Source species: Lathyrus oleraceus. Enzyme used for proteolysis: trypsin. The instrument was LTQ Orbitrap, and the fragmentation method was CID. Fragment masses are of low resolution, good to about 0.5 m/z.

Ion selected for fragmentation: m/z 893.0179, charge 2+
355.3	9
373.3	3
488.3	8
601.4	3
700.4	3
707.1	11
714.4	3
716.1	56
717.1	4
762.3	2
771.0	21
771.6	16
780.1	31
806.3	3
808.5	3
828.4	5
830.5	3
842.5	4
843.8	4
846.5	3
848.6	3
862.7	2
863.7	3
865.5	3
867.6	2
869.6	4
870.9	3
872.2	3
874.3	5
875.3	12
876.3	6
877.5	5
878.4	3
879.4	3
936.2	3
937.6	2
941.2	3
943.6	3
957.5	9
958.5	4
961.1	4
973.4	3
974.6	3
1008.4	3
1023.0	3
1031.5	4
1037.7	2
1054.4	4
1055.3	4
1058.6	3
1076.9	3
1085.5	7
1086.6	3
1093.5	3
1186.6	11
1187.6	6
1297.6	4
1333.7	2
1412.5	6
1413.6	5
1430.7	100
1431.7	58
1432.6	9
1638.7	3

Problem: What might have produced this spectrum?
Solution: ILQPFTQDQLLDLLK
Posterior probability: 0.90

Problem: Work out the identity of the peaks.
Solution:
y12 1430.7
y12 M+1 1431.7
y12^2+ 716.1
y13^2+ 780.1
y13-18^2+ 771.0
y12-18^2+ 707.1
y10 1186.6
b3 or y3-18 355.3
y8 957.5
y4 488.3
y9 1085.5
y10 M+1 1187.6
b7 828.4
b11 1297.6
b9-17 1054.4
y7 842.5
y8 M+1 958.5
b9-17 M+1 1055.3
y5 601.4
y9 M+1 1086.6
y6 714.4
y3 373.3
b14 1638.7
b6 700.4
y11 1333.7

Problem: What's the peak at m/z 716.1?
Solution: mz=716.1; ion=y12^2+; description=the last 12 residues (PFTQDQLLDLLK), charge 2+

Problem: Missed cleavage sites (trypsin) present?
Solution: None were missed.

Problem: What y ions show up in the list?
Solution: y3, y4, y5, y6, y7, y8, y9, y10, y11, y12 and y13.